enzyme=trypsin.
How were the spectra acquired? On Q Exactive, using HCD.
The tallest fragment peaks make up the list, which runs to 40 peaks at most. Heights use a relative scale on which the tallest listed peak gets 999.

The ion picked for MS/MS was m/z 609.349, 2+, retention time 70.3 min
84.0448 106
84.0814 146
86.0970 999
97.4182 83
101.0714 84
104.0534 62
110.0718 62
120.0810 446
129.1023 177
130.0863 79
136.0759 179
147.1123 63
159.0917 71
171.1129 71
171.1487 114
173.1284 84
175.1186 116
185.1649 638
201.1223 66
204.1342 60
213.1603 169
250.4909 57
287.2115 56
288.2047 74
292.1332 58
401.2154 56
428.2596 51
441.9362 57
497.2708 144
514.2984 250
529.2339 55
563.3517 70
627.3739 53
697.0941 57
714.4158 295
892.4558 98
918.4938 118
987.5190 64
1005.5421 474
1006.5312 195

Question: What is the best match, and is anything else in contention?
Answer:
1) VLSGFSLPERL 0.99

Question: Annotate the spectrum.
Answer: 84.0448 [imm(E-H2O)]; 86.0970 [imm(L/I)]; 120.0810 [imm(F)]; 173.1284 [int. LS-CO]; 185.1649 [a2+]; 201.1223 [int. LS]; 213.1603 [b2+]; 288.2047 [y2+]; 497.2708 [y4-NH3+]; 514.2984 [y4+]; 627.3739 [y5+]; 714.4158 [y6+]; 918.4938 [y8+]; 987.5190 [y9-H2O+]; 1005.5421 [y9+]